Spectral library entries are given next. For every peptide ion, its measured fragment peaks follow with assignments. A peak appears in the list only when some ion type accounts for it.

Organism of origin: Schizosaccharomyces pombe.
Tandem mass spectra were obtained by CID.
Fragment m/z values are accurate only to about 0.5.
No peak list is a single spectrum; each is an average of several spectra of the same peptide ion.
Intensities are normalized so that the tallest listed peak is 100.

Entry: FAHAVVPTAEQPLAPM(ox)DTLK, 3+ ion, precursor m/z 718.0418
501.40: 96 y9^2
512.20: 21 b10^2
526.40: 14 b5
565.60: 12 y10^2
576.50: 73 b11^2
625.30: 34 b6
626.40: 9 b6+i
681.70: 42 b13^2
791.40: 32 y7
792.50: 9 y7+i
823.40: 10 b8
894.50: 11 b9
904.30: 11 y8
1001.50: 100 y9
1002.50: 39 y9+i
1023.50: 9 b10
1151.60: 40 b11
1152.40: 24 b11+i
Conf.: confident, 99%

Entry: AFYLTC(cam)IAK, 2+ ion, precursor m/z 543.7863
191.20: 21 a2
219.10: 18 b2
382.30: 12 b3
434.70: 25 y7^2
491.30: 15 y4
495.20: 11 b4
508.30: 13 y8^2
592.30: 40 y5
596.40: 7 b5
705.60: 85 y6
868.40: 100 y7
940.40: 12 b8
Conf.: confident, 99%

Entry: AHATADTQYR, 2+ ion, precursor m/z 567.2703
181.20: 4 a2
209.10: 31 b2
262.20: 6 b3-H2O
280.20: 15 b3
321.10: 4 y2-NH3
338.30: 6 y2
381.30: 6 b4
452.30: 6 b5
539.30: 6 a6
549.20: 46 b6-H2O or y4-H2O
558.20: 100 parent-H2O^2
682.40: 18 y5
753.40: 17 y6
754.30: 4 y6+i
854.40: 33 y7
855.40: 11 y7+i
907.40: 7 y8-H2O
925.40: 82 y8
926.50: 29 y8+i
Conf.: confident, 99%